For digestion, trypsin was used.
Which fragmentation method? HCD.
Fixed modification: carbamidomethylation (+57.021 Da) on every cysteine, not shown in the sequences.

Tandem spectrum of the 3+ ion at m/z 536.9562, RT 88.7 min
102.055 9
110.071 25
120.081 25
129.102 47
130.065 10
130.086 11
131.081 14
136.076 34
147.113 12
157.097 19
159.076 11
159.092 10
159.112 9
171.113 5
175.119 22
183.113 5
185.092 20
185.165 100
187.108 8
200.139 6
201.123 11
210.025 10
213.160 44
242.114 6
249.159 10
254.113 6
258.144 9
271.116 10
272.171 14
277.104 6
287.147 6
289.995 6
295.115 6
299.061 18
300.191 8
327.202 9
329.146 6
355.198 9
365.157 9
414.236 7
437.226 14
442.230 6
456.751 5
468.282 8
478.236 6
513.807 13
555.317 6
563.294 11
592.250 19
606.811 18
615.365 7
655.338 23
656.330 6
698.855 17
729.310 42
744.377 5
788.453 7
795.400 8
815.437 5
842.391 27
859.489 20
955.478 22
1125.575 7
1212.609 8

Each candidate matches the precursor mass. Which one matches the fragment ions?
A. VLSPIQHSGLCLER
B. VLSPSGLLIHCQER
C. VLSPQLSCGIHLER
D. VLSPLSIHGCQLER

B fits best.

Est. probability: 99%
Peak labels: [(175.119, "y1"), (592.250, "y4"), (729.310, "y5"), (365.157, "y5++"), (842.391, "y6"), (955.478, "y7"), (478.236, "y7++"), (1125.575, "y9"), (563.294, "y9++"), (1212.609, "y10"), (606.811, "y10++"), (655.338, "y11++"), (437.226, "y11+++"), (698.855, "y12++"), (213.160, "b2"), (300.191, "b3"), (185.165, "a2"), (157.097, "int. SP-CO"), (171.113, "int. GL"), (183.113, "int. LS-H2O"), (185.092, "int. SP"), (201.123, "int. LS"), (242.114, "int. PSG"), (258.144, "int. SGL"), (329.146, "int. SPSG"), (355.198, "int. PSGL"), (468.282, "int. PSGLL"), (102.055, "imm E"), (110.071, "imm H")]